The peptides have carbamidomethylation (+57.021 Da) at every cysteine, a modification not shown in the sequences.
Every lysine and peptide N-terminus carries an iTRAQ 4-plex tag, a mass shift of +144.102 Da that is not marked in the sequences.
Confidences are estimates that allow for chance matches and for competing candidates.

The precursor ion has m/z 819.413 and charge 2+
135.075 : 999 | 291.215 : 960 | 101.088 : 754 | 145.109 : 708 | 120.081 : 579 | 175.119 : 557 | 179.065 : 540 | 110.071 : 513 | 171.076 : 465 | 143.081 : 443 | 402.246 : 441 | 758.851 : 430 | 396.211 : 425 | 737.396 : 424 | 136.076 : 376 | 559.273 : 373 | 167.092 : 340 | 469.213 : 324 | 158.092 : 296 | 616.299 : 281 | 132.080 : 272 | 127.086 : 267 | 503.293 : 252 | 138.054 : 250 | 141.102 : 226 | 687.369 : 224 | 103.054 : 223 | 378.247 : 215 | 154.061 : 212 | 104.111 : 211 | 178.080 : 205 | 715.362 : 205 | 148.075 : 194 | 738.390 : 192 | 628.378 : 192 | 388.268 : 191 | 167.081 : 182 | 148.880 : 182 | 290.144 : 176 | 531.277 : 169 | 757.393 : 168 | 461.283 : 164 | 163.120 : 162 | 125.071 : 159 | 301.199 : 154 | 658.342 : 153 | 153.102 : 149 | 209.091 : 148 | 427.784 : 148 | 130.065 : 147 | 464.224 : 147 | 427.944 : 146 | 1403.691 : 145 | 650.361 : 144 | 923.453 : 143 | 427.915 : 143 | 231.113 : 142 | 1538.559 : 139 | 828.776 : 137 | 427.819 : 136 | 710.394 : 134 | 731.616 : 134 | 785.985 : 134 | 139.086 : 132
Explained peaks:
  175.119 y1
  402.246 y3
  503.293 y4
  650.361 y5
  737.396 y6
  923.453 y8
  396.211 b2
  559.273 b3
  616.299 b4
  715.362 b5
  158.092 y1-NH3
  531.277 a3
  687.369 a5
  110.071 immonium H
  120.081 immonium F
  136.076 immonium Y
  145.109 intact tag
Best hit: HNYGVGESFTVQR
How sure: very high, 99%
Chemical formula: C69[13C]3H108N21[15N]O22
Calculated mass: 1636.8080 Da
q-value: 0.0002
Observed mass: 1636.811 Da
Order taken from the database: H1-N2, G6-E7, V11-Q12

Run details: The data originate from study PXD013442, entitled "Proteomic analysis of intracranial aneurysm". Sample source (organism): Homo sapiens. Experimental condition: material: brain vessel tissue; groups in itraq mix: control and three intracranial aneurysm subgroups (pooled). Proteins were subjected to digestion with trypsin. Instrument = LTQ Orbitrap; fragmentation = HCD.